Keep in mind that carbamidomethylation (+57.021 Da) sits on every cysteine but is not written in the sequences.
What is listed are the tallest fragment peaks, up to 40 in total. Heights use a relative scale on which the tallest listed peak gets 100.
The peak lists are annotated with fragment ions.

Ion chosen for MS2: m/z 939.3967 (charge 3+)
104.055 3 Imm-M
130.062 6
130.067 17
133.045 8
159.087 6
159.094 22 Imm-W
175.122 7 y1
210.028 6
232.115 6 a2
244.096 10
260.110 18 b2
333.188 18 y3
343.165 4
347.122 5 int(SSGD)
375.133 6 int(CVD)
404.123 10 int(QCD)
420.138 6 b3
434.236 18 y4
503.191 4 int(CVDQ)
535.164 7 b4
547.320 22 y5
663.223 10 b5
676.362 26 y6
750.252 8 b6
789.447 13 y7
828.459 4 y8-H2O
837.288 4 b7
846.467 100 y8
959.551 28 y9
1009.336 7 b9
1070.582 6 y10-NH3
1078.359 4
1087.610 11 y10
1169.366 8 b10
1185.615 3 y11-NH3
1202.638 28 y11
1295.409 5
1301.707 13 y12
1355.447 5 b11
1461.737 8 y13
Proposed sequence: MQCDQSSGDCWCVDQLGLELTGTR
Estimated confidence: 99%
Formula: C112H178N34O43S4 | Calculated mass: 2815.1670 Da | Precursor error: +0.5 ppm | Share of listed intensity explained: 87%

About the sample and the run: Biological source: Sus scrofa domesticus. Recorded for this sample: material: cerebellar synaptosome AMPA receptor complexes; treatment: GluA4 nanobody (Nb74) pull-down. The enzyme used for digestion was trypsin. Run on Q Exactive Plus, fragmented with HCD.